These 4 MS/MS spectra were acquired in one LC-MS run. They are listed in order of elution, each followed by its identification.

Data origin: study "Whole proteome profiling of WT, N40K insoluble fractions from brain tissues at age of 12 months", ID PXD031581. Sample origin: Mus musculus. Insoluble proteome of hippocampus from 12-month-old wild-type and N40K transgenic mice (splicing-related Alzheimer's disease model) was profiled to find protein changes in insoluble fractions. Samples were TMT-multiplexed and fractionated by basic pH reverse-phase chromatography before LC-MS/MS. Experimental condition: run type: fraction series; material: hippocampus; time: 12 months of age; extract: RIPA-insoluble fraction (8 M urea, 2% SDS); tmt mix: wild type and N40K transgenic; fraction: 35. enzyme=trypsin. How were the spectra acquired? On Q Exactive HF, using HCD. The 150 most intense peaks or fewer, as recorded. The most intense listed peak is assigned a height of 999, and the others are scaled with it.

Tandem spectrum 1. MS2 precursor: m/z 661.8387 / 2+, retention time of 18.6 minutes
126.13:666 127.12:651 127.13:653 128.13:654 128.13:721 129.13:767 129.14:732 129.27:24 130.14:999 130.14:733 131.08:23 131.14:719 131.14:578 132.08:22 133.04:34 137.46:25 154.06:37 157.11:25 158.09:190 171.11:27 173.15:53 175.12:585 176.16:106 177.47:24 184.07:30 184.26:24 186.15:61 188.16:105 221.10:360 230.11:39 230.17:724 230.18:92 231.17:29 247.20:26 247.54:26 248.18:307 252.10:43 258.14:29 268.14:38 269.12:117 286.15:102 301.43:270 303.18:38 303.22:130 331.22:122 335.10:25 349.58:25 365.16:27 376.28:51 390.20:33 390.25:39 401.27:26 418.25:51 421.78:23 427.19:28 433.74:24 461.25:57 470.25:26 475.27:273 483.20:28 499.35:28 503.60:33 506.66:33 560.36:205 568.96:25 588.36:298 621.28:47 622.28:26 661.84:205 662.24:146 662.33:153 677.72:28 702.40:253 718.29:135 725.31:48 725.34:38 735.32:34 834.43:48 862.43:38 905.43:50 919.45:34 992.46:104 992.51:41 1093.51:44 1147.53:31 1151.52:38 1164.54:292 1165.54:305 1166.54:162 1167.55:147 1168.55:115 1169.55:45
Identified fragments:
y1	175.12
y2	303.18
y4	461.25
y5	621.28
y6	735.32
y8	905.43
y9	992.46
b1	331.22
b2	418.25
b3	475.27
b4	588.36
b5	702.40
b6	862.43
b7	919.45
y1-H2O	157.11
y1-NH3	158.09
y2-NH3	286.15
y6-NH3	718.29
a1	303.22
a2	390.25
a4	560.36
a6	834.43
precursor++	661.84
internal SGL	258.14
immonium C(cam)	133.04
whole tag	230.17
reporter ion	126.13
reporter ion	127.12
reporter ion	127.13
reporter ion	128.13
reporter ion	128.13
reporter ion	129.13
reporter ion	129.14
reporter ion	130.14
reporter ion	130.14
reporter ion	131.14
reporter ion	131.14
whole tag iso1	231.17
y5 iso1	622.28
precursor++ iso1	662.33
Peptide matches: {"(+229.16)-TSGLNC(+57.02)GTQR": "near certain"}
Modifications: a TMT 6/10/11-plex tag on the N-terminus and carbamidomethylation on C6; Precursor error: +1.3 ppm

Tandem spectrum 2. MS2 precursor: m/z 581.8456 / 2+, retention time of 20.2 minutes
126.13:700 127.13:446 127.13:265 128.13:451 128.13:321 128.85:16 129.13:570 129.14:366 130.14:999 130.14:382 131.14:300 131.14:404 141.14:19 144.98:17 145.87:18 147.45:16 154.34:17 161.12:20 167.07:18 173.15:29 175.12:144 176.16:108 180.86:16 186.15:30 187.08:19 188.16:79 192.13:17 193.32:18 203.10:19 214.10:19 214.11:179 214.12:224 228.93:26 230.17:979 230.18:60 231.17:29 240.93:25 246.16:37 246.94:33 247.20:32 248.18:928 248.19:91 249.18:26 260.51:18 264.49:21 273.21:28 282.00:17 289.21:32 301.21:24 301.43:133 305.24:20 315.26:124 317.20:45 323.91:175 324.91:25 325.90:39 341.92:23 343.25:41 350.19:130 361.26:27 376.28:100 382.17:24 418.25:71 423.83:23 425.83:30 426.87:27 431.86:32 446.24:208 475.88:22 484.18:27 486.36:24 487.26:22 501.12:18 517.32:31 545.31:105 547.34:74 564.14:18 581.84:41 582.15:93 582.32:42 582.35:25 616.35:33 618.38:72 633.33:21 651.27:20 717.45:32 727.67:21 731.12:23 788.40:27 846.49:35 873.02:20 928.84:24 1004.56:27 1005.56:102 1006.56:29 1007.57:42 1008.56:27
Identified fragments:
y1	376.28
y3	547.34
y4	618.38
y5	717.45
y6	846.49
b1	317.20
b2	446.24
b3	545.31
b4	616.35
a1	289.21
a2	418.25
a3	517.32
precursor++	581.84
whole tag	230.17
reporter ion	126.13
reporter ion	127.13
reporter ion	127.13
reporter ion	128.13
reporter ion	128.13
reporter ion	129.13
reporter ion	129.14
reporter ion	130.14
reporter ion	130.14
reporter ion	131.14
reporter ion	131.14
whole tag iso1	231.17
precursor++ iso1	582.35
Peptide matches: {"(+229.16)-SEVAGNK(+229.16)": "near certain"}
Modifications: a TMT 6/10/11-plex tag on the N-terminus and a TMT 6/10/11-plex tag on K7; Precursor error: +0.6 ppm

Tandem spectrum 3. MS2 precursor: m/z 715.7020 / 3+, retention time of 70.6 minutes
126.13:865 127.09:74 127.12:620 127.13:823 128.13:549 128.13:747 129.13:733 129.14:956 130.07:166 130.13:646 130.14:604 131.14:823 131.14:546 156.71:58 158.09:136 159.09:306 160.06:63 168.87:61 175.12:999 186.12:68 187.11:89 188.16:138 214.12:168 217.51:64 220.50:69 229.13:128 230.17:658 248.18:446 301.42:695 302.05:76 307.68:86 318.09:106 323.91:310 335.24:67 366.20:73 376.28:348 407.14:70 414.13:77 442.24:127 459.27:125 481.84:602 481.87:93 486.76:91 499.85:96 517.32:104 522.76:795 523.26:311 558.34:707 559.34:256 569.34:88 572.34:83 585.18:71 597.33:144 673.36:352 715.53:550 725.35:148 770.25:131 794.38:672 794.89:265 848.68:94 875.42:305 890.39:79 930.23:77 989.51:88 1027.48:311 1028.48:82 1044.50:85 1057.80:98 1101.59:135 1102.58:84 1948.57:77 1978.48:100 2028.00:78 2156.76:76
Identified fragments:
y1	175.12
y4	459.27
y5	558.34
y6	673.36
y8	875.42
y10	1101.59
b3++	307.68
b6	1044.50
b6++	522.76
b11++	794.38
y1-NH3	158.09
y2-NH3	229.13
y4-NH3	442.24
b3-NH3	597.33
b6-NH3	1027.48
internal VN-CO	186.12
internal VN	214.12
internal SDD	318.09
immonium W	159.09
whole tag	230.17
reporter ion	126.13
reporter ion	127.12
reporter ion	127.13
reporter ion	128.13
reporter ion	128.13
reporter ion	129.13
reporter ion	129.14
reporter ion	130.13
reporter ion	130.14
reporter ion	131.14
reporter ion	131.14
b6++ iso1	523.26
y5 iso1	559.34
b11++ iso1	794.89
b6-NH3 iso1	1028.48
y10 iso1	1102.58
Peptide matches: {"(+229.16)-NNRWEDILSDDVNVAR": "very likely"}
Modifications: a TMT 6/10/11-plex tag on the N-terminus; Precursor error: +1.3 ppm

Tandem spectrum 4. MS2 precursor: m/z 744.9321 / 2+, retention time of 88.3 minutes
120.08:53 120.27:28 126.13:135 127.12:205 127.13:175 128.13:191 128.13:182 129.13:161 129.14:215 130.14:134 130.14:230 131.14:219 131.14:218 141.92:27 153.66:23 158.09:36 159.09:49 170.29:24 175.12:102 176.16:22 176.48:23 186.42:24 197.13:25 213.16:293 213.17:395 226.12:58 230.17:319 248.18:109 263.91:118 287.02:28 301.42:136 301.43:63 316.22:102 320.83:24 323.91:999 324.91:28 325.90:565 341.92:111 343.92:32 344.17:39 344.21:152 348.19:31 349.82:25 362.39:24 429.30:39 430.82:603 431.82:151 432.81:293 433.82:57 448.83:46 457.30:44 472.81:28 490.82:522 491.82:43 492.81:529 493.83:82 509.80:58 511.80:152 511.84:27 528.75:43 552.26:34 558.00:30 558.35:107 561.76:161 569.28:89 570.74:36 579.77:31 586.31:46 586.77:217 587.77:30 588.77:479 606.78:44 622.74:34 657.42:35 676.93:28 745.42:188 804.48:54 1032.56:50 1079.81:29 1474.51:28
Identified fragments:
y1	175.12
y4	586.31
y8	1032.56
b1	344.21
b2	457.30
b3	558.35
b4	657.42
b5	804.48
y1-NH3	158.09
y2-NH3	344.17
y4-NH3	569.28
a1	316.22
a2	429.30
immonium F	120.08
immonium W	159.09
whole tag	230.17
reporter ion	126.13
reporter ion	127.12
reporter ion	127.13
reporter ion	128.13
reporter ion	128.13
reporter ion	129.13
reporter ion	129.14
reporter ion	130.14
reporter ion	130.14
reporter ion	131.14
reporter ion	131.14
Peptide matches: {"(+229.16)-NITVFVPQWR": "very likely"}
Modifications: a TMT 6/10/11-plex tag on the N-terminus; Precursor error: +3.0 ppm